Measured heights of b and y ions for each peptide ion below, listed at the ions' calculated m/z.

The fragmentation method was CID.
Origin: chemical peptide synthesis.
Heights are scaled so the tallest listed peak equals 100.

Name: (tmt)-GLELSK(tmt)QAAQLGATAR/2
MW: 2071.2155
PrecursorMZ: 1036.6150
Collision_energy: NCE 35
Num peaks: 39
347.204 4 y3
400.276 21 b2
418.241 7 y4
475.262 26 y5
529.318 86 b3
588.346 28 y6
642.402 34 b4
643.398 20 b8 2+
672.401 11 y11 2+
678.916 16 b9 2+
716.405 54 y7
729.434 26 b5
742.945 59 b10 2+
772.460 100 y13 2+
787.442 50 y8
799.488 28 b11 2+
827.998 58 b12 2+
836.981 20 y14 2+
858.479 60 y9
863.517 58 b13 2+
893.523 20 y15 2+
914.041 40 b14 2+
949.559 69 b15 2+
986.538 73 y10
1086.692 40 b6
1214.751 55 b7
1285.788 50 b8
1343.796 36 y11
1356.825 44 b9
1430.828 74 y12
1484.884 56 b10
1543.912 67 y13
1597.968 41 b11
1654.989 16 b12
1672.954 28 y14
1726.026 17 b13
1786.038 9 y15
1827.074 14 b14
1898.111 46 b15

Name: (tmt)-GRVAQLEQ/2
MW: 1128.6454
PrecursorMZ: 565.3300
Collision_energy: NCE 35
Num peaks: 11
307.203 2 b4 2+
371.232 10 b5 2+
427.774 11 b6 2+
443.293 3 b2
492.295 100 b7 2+
517.262 4 y4
542.361 17 b3
613.398 3 b4
741.457 4 b5
854.541 6 b6
983.584 11 b7

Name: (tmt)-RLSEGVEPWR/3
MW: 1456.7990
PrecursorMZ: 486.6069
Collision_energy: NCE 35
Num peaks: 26
175.119 14 y1
193.639 1 b1 2+
229.629 2 y3 2+
293.697 3 b3 2+
343.685 2 y5 2+
358.219 17 b4 2+
361.198 3 y2
372.195 3 y6 2+
386.271 10 b1
436.264 17 b6 2+
458.251 100 y3
480.233 5 y8 2+
499.355 2 b2
500.785 51 b7 2+
549.311 37 b8 2+
586.387 1 b3
587.294 13 y4
642.351 31 b9 2+
686.362 4 y5
715.430 1 b4
743.383 13 y6
772.451 2 b5
871.520 2 b6
872.426 2 y7
959.458 1 y8
1000.562 4 b7

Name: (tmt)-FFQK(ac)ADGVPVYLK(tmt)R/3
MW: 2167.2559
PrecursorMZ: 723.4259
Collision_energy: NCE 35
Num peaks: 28
377.239 6 b1
404.766 2 y4 2+
411.739 12 b4 2+
447.258 2 b5 2+
502.826 31 y6 2+
524.307 3 b2
532.377 1 y2
533.282 1 b7 2+
580.871 100 y8 2+
582.816 2 b8 2+
638.385 4 y9 2+
645.461 3 y3
652.366 6 b3
673.903 7 y10 2+
758.956 2 y11 2+
808.524 2 y4
822.471 9 b4
893.508 5 b5
896.520 16 y13 2+
907.593 1 y5
997.579 12 b13 2+
1004.645 30 y6
1008.535 51 b6
1065.557 10 b7
1160.735 4 y8
1164.625 10 b8
1275.762 1 y9
1346.799 1 y10